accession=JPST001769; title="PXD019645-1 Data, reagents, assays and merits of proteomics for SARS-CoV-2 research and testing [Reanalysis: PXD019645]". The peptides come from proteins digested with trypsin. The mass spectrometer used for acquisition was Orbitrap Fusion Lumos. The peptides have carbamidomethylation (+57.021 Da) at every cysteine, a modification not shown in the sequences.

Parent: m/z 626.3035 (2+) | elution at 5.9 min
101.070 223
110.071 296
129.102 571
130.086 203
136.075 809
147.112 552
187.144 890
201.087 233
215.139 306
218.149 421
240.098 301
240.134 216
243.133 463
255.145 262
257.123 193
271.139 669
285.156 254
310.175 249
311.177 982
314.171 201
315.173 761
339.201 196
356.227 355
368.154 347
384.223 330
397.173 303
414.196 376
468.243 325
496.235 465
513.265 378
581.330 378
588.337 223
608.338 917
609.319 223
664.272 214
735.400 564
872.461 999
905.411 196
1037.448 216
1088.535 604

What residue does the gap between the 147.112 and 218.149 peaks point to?
Observed 71.037, residue mass 71.037, matched to alanine (A).

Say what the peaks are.
147.112: y1 +K
218.149: y2 +A
588.337: y5 +LQE
735.400: y6 +F
872.461: y7 +H
1088.535: y9 +SE
664.272: b5
905.411: b7 +LQ
129.102: y1-H2O
130.086: y1-NH3
101.070: imm. Q
110.071: imm. H
136.075: imm. Y

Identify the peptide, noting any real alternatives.
YSEHFLQEAK
Assignment confidence: 99%